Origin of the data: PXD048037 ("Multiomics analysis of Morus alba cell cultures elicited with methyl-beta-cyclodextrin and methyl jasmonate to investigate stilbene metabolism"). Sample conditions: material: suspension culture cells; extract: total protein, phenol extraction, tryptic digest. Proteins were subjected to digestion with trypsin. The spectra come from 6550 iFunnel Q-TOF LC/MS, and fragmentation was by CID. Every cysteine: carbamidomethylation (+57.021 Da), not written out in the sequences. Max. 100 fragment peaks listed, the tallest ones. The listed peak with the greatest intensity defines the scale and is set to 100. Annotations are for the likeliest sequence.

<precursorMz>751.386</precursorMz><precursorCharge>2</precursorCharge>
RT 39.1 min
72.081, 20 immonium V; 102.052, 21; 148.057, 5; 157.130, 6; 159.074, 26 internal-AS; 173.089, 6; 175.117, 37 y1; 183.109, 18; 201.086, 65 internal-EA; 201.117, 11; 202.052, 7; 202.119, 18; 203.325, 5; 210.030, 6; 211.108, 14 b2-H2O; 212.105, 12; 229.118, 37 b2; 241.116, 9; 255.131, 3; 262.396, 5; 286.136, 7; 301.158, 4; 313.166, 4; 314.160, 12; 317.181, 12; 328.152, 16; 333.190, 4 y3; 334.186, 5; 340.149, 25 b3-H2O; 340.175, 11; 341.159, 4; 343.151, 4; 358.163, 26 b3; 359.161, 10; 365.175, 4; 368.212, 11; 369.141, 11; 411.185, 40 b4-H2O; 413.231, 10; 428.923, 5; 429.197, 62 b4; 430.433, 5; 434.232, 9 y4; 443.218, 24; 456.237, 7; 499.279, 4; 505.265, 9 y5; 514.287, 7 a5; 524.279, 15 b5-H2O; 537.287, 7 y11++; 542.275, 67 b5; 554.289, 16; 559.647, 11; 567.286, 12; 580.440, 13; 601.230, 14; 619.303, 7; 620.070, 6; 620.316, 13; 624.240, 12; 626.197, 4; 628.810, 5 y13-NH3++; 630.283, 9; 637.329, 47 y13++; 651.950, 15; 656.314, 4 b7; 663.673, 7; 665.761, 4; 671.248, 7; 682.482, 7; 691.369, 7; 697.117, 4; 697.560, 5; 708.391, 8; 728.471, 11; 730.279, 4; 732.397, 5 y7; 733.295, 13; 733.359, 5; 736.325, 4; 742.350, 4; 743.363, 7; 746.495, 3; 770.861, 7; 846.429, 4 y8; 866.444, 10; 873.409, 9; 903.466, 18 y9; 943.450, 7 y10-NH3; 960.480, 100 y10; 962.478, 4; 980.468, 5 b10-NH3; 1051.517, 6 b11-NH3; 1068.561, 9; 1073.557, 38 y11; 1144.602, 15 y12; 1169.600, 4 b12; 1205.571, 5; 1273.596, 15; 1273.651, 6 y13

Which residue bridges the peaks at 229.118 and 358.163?
Peak-to-peak difference 129.045; matches glutamate (E), residue mass 129.043.

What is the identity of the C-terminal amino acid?
Arginine (R)

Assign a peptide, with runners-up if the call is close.
1. EVEAIGGNINATASR (0.99)

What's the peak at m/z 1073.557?
m/z 1073.557: y11, the last 11 residues (IGGNINATASR), charge 1+.

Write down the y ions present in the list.
y1, y3, y4, y5, y7, y8, y9, y10, y11, y12 and y13.

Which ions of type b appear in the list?
b2, b3, b4, b5, b7 and b12.